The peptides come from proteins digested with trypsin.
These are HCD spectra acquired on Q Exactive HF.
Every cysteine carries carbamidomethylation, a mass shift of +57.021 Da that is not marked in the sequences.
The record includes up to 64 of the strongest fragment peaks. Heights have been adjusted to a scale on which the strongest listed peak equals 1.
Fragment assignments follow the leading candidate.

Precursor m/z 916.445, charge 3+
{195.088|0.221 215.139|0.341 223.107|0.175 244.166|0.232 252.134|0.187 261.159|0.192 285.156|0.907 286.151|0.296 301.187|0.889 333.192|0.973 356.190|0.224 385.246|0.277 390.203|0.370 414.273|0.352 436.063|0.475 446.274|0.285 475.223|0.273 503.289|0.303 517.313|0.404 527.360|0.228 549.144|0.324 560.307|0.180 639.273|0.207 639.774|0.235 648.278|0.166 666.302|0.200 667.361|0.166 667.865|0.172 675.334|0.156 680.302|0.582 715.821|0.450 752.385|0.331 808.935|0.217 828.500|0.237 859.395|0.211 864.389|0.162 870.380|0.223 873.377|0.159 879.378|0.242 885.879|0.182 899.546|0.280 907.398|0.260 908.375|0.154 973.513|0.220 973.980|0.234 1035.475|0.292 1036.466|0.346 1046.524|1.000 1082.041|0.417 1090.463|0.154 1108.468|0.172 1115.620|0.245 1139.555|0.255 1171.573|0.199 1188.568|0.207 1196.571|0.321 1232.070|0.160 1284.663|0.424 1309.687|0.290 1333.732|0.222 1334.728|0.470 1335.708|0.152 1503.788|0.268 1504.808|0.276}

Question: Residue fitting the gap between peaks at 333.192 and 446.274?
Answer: The distance between the peaks is 113.082, which fits the residue mass of leucine or isoleucine (L/I), 113.084.

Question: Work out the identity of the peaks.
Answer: y2 (333.192); y3 (446.274); y4 (517.313); y7 (828.500); y8 (899.546); y10 (1115.620); y12 (1309.687); y14 (1503.788); y14²⁺ (752.385); y15²⁺ (808.935); y18²⁺ (973.513); y20²⁺ (1082.041); y21²⁺ (1139.555); y22²⁺ (1196.571); y23²⁺ (1232.070); b3 (285.156); b4 (356.190); int(TLIG) (385.246)

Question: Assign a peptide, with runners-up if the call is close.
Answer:
1. VANANDGCDTLIGHGHTDAPTIALWK (99%)

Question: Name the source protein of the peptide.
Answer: Spectrin beta chain (unc-70, E0AHA7, Caenorhabditis elegans), residues 1814 to 1839.

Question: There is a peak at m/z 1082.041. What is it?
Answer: m/z 1082.041 is y20²⁺: the last 20 residues (GCDTLIGHGHTDAPTIALWK), charge 2+.

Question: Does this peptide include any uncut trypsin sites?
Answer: No site was missed.